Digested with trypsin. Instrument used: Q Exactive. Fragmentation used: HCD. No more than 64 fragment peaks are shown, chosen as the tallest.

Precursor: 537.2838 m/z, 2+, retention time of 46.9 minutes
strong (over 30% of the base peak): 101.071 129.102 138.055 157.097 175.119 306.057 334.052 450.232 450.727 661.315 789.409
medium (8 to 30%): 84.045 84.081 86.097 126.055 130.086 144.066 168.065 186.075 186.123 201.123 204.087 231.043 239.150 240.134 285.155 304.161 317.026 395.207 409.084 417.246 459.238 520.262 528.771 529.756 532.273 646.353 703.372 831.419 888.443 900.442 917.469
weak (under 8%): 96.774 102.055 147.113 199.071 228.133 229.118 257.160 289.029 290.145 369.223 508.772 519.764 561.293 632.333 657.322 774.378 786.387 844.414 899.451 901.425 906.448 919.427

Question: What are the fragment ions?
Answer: 129.10 (a2), 450.73 (y7-NH3²⁺), 101.07 (imm Q), 789.41 (y6), 661.32 (y5), 175.12 (y1), 450.23 (b8²⁺), 157.10 (b2), 417.25 (y3), 532.27 (y4), 917.47 (y7), 84.05 (imm E-H2O), 528.77 (p-NH3²⁺), 459.24 (y7²⁺), 900.44 (y7-NH3), 285.16 (b3), 84.08 (imm K-NH3), 86.10 (imm L/I), 395.21 (y6²⁺), 201.12 (DI-CO internal), 304.16 (y2), 229.12 (DI internal), 102.06 (imm E), 657.32 (b6), 508.77 (y8²⁺), 257.16 (a3), 228.13 (VQ internal), 899.45 (b8)

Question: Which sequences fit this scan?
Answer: GVQKEDIER 99%

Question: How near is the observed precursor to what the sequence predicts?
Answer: The calculated m/z comes out at 537.2829, for an error of +1.6 ppm.

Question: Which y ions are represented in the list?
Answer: y1, y2, y3, y4, y5, y6, y7 and y8.